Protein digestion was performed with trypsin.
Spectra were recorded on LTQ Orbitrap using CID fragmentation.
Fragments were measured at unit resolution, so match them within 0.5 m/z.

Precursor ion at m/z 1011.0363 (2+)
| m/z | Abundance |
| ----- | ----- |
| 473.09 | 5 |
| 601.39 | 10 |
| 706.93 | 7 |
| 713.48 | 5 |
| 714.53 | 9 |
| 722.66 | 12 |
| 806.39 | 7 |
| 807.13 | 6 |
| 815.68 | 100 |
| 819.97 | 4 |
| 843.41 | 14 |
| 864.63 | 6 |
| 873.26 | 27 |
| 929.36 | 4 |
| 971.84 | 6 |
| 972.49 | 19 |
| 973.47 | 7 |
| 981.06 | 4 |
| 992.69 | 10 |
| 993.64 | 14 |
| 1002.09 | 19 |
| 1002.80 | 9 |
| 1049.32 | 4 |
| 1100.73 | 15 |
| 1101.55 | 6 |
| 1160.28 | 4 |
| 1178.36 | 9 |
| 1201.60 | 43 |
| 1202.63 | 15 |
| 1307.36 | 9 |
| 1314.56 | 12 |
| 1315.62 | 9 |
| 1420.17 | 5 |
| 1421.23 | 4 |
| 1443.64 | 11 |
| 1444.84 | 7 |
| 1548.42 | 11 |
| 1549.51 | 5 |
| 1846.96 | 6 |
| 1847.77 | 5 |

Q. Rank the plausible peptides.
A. YLDGEEITKEELKQGIR - 0.99

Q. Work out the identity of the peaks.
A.
815.68 y(14)²⁺
1201.60 y(10)
873.26 y(15)²⁺
1002.09 precursor-H2O²⁺
972.49 y(8)
1100.73 y(9)
1202.63 y(10)+i
843.41 y(7)
722.66 y(12)²⁺
1314.56 y(11)
1548.42 b(13)
1443.64 y(12)
601.39 y(5) or y(10)²⁺
714.53 y(6)
1307.36 b(11)
1002.80 precursor-NH3²⁺
1178.36 b(10)
1315.62 y(11)+i
973.47 y(8)+i
806.39 y(14)-H2O²⁺
706.93 b(6)
1101.55 y(9)+i
1846.96 b(16)
473.09 y(4)
713.48 y(12)-H2O²⁺
1549.51 b(13)+i
1847.77 b(16)+i
1049.32 b(9)
1160.28 b(10)-H2O
929.36 y(16)²⁺

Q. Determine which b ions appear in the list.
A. b6, b9, b10, b11, b13 and b16.

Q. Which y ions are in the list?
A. y4, y6, y7, y8, y9, y10, y11, y12, y14, y15 and y16.